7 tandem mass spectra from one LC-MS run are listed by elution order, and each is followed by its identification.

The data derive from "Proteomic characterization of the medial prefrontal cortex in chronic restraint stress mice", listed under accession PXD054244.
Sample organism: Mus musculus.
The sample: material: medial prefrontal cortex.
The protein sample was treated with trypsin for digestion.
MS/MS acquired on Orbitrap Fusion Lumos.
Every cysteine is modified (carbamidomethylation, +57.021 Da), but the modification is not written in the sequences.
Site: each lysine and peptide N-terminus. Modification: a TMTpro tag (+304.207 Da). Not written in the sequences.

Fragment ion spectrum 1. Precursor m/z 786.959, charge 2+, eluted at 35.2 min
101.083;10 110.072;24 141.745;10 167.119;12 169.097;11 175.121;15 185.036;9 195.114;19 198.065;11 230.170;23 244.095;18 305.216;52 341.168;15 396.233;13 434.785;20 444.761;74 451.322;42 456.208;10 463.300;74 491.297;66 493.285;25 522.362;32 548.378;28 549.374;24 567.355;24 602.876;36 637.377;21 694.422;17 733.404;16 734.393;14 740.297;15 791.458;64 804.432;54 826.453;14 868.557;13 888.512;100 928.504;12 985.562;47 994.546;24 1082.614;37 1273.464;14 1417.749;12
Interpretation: WPPPPGDAK
Assignment confidence: 0.99
Other candidates: none
Mods: only the fixed ones
Explained intensity: 59%
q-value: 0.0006
Source protein: Receptor-type tyrosine-protein phosphatase N2 (Ptprn2, P80560)
What each peak is:
167.119 internal PP-CO
195.114 internal PP
244.095 internal GDA
305.216 intact tag
396.233 y5++
444.761 y6++
451.322 y1
463.300 a1
491.297 b1
493.285 y7++
522.362 y2
637.377 y3
791.458 y5
888.512 y6
985.562 y7
1082.614 y8

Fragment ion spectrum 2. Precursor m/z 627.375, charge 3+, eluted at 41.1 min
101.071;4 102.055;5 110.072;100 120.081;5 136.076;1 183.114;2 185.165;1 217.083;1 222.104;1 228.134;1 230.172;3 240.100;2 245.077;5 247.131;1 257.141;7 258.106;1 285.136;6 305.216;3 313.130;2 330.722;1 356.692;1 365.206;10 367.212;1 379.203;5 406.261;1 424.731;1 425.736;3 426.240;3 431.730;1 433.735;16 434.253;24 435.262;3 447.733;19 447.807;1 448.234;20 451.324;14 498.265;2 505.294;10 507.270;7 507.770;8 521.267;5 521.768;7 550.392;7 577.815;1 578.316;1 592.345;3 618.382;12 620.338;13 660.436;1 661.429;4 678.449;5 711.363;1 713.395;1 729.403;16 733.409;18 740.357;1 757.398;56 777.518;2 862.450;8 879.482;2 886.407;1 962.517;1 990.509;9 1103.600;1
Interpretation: EALDEQLVQVK
Assignment confidence: 0.99
Other candidates: none
Mods: only the fixed ones
Explained intensity: 27%
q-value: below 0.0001
Source protein: Janus kinase and microtubule-interacting protein 1 (Jakmip1, Q8BVL9)
What each peak is:
101.071 Q immonium
102.055 E immonium
305.216 intact tag
406.261 a1
434.253 b1
451.324 y1
505.294 b2
550.392 y2
618.382 b3
660.436 y3-H2O
661.429 y3-NH3
678.449 y3
733.409 b4
777.518 y4
862.450 b5
962.517 a6
990.509 b6
1103.600 b7

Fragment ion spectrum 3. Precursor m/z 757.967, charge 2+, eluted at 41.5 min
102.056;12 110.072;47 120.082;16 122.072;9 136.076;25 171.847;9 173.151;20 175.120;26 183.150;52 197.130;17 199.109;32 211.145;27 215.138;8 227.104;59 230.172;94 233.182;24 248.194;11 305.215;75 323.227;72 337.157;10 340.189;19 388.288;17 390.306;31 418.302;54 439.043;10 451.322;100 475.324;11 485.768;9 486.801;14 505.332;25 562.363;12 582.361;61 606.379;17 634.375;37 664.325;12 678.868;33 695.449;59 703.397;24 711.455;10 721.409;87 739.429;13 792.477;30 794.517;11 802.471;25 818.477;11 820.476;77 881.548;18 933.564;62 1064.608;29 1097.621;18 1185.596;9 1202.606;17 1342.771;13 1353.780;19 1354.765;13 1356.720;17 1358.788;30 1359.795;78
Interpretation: LSESVLMK
Assignment confidence: 0.90
Other candidates: none
Mods: only the fixed ones
Explained intensity: 48%
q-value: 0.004
What each peak is:
102.056 E immonium
305.215 intact tag
390.306 a1
418.302 b1
451.322 y1
505.332 b2
582.361 y2
606.379 a3
634.375 b3
695.449 y3
703.397 b4-H2O
721.409 b4
792.477 a5
794.517 y4
802.471 b5-H2O
820.476 b5
881.548 y5
933.564 b6
1064.608 b7
1097.621 y7

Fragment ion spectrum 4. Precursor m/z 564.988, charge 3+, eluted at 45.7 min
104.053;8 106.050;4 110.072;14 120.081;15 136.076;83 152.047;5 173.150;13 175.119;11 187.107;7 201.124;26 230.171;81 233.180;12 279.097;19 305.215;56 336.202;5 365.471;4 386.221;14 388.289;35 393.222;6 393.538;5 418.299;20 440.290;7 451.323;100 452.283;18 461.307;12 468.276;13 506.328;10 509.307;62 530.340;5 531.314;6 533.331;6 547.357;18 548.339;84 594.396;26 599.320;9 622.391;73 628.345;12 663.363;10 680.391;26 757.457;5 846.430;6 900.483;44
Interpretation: FGIYDIDNK
Assignment confidence: 0.99
Other candidates: none
Mods: only the fixed ones
Explained intensity: 64%
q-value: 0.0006
What each peak is:
120.081 F immonium
136.076 Y immonium
279.097 internal YD
305.215 intact tag
451.323 y1
452.283 b1
509.307 b2
547.357 y2-H2O
548.339 y2-NH3
594.396 a3
622.391 b3
663.363 y3-NH3
680.391 y3
900.483 b5

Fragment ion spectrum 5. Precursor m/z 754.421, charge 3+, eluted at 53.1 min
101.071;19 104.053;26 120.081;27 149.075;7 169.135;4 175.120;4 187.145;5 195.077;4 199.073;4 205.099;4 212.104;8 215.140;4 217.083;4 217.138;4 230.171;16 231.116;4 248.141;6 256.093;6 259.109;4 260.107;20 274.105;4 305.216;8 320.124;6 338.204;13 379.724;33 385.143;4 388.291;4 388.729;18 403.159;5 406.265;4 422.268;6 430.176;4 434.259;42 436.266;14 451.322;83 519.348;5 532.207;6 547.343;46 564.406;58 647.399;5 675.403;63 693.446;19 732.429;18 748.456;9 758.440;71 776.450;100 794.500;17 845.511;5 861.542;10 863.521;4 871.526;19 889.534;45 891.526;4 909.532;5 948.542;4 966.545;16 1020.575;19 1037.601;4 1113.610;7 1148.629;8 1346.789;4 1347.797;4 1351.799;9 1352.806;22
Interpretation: EIQTIMQFGDTEIK
Assignment confidence: 0.99
Other candidates: none
Mods: only the fixed ones
Explained intensity: 76%
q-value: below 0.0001
Source protein: Heat shock 70 kDa protein 12A (Hspa12a, Q8K0U4)
What each peak is:
101.071 Q immonium
104.053 M immonium
120.081 F immonium
187.145 internal TI-CO
199.073 internal DT-H2O
205.099 internal FG
215.140 internal TI
217.083 internal DT
256.093 internal GDT-H2O
260.107 internal MQ
274.105 internal GDT
305.216 intact tag
320.124 internal FGD
406.265 a1
434.259 b1
451.322 y1
519.348 a2
547.343 b2
564.406 y2
675.403 b3
693.446 y3
748.456 a4
758.440 b4-H2O
776.450 b4
794.500 y4
861.542 a5
871.526 b5-H2O
889.534 b5
909.532 y5
948.542 y6-H2O
966.545 y6
1020.575 b6
1113.610 y7
1148.629 b7

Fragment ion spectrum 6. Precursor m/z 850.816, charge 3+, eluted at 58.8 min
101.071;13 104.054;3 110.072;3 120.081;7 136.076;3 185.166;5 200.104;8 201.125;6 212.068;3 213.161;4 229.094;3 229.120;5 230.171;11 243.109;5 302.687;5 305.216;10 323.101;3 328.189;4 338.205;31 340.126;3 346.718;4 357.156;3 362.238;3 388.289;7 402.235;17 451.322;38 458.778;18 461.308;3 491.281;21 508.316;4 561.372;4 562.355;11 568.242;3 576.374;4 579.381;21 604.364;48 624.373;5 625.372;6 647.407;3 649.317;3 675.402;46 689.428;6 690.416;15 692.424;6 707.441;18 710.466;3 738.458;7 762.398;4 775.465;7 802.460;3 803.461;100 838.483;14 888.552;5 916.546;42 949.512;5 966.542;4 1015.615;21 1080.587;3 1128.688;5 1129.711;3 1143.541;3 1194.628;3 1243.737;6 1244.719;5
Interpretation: GELAQLVIDLNNQMQQK
Assignment confidence: 0.99
Other candidates: none
Mods: only the fixed ones
Explained intensity: 74%
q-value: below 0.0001
Source protein: Autophagy-related protein 16-1 (Atg16l1, Q8C0J2)
What each peak is:
101.071 Q immonium
104.054 M immonium
185.166 internal LV-CO
200.104 internal AQ
201.125 internal ID-CO
213.161 internal LV
229.094 internal NN
229.120 internal ID
243.109 internal NQ
305.216 intact tag
328.189 internal VID
357.156 internal NNQ
362.238 b1
451.322 y1
491.281 b2
561.372 y2-H2O
562.355 y2-NH3
576.374 a3
579.381 y2
604.364 b3
647.407 a4
675.402 b4
689.428 y3-H2O
690.416 y3-NH3
707.441 y3
775.465 a5
803.461 b5
838.483 y4
888.552 a6
916.546 b6
949.512 y5-NH3
966.542 y5
1015.615 b7
1080.587 y6
1194.628 y7
1243.737 b9

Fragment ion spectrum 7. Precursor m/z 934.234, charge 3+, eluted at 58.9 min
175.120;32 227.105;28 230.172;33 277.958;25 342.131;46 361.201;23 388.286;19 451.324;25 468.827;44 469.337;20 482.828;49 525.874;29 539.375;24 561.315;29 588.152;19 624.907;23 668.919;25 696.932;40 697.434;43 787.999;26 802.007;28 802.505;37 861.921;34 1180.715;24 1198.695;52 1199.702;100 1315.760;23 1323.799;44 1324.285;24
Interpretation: KGGILGGGSGPLPLSNLLSIWR
Assignment confidence: 0.90
Other candidates: none
Mods: only the fixed ones
Explained intensity: 42%
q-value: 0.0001
Source protein: Ankyrin repeat and sterile alpha motif domain-containing protein 1B (Anks1b, Q8BIZ1)
What each peak is:
175.120 y1
361.201 y2
482.828 b4++
539.375 b5++
561.315 y4
624.907 b8++
696.932 b10++
697.434 b10++ iso1
802.007 b12++
802.505 b12++ iso1
1180.715 y10-H2O
1198.695 y10